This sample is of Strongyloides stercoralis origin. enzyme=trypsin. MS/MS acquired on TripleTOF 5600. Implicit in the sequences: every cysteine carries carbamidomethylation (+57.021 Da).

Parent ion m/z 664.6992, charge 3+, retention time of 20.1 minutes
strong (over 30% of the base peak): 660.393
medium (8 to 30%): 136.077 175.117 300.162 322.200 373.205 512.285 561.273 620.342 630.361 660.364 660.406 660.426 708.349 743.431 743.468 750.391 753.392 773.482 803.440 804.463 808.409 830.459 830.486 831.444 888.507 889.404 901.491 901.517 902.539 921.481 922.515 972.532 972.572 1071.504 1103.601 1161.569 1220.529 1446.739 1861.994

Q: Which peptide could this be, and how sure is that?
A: LQQQYFLVAASLQDIVR
Confidence: 99%

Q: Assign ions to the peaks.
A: 808.409 [b6]; 630.361 [y5]; 830.486 [y7]; 972.532 [y9]; 136.077 [immonium Y]; 901.517 [y8]; 803.440 [y14-17^2]; 743.431 [y6]; 1861.994 [y16-17]; 921.481 [b7]; 175.117 [y1]

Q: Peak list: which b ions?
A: b6 and b7.

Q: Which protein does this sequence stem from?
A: Alpha-1,4 glucan phosphorylase (A0AAF5CYX5), residues 293 to 309 (not unique: other genes encoding it, 1).